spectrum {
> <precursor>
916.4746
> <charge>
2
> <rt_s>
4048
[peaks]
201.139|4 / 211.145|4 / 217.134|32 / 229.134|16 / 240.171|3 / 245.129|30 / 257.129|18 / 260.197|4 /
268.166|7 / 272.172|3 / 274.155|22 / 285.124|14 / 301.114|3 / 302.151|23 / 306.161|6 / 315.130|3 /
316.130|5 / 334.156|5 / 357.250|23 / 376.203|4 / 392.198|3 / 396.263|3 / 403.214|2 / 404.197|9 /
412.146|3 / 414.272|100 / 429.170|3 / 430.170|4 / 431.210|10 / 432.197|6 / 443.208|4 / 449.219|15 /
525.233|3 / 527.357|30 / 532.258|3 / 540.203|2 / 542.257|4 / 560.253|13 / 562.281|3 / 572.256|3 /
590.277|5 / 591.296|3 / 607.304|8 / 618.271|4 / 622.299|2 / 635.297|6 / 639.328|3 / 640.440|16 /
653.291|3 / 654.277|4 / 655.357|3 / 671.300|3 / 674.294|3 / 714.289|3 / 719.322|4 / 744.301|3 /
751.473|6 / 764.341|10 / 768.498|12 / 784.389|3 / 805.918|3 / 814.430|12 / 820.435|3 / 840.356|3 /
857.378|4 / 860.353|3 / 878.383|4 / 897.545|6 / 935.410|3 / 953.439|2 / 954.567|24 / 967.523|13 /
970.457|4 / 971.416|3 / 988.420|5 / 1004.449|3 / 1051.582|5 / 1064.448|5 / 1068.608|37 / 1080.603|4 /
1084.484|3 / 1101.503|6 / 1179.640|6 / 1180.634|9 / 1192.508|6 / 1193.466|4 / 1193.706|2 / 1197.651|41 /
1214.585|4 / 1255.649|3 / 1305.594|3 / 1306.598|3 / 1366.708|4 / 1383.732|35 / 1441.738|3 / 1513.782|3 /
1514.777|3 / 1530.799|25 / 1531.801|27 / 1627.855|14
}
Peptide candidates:
1. (+57.02)-FPFWENGEQLIGPLK, probability 50%
2. anything else, probability 50%
Ion assignments:
* 260.20 = y(2)
* 357.25 = y(3)
* 414.27 = y(4)
* 527.36 = y(5)
* 640.44 = y(6)
* 768.50 = y(7)
* 897.55 = y(8)
* 954.57 = y(9)
* 1068.61 = y(10)
* 1197.65 = y(11)
* 1383.73 = y(12)
* 1530.80 = y(13)
* 1627.86 = y(14)
* 814.43 = y(14)++
* 302.15 = b(2)
* 449.22 = b(3)
* 635.30 = b(4)
* 764.34 = b(5)
* 878.38 = b(6)
* 935.41 = b(7)
* 1064.45 = b(8)
* 1192.51 = b(9)
* 1305.59 = b(10)
* 396.26 = y(4)-H2O
* 751.47 = y(7)-NH3
* 1051.58 = y(10)-NH3
* 1179.64 = y(11)-H2O
* 1180.63 = y(11)-NH3
* 1366.71 = y(12)-NH3
* 1513.78 = y(13)-NH3
* 805.92 = y(14)-NH3++
* 431.21 = b(3)-H2O
* 274.16 = a(2)
* 607.30 = a(4)
* 211.15 = PL internal
* 217.13 = PF-CO internal
* 245.13 = PF internal
* 268.17 = IGP internal
* 301.11 = ENG internal
* 306.16 = FW-CO internal
* 315.13 = GEQ internal
* 316.13 = WE internal
* 334.16 = FW internal
* 430.17 = WEN internal
* 560.25 = PFWE internal
* 674.29 = PFWEN internal
* 1306.60 = b(10) M+1
* 1514.78 = y(13)-NH3 M+1
* 1531.80 = y(13) M+1

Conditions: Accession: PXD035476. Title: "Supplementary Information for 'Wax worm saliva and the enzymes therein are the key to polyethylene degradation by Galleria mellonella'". Taxon: Galleria mellonella. Experimental condition: material: saliva; time: larva; medium: beeswax. The sample was digested using trypsin. These spectra were measured on Q Exactive HF.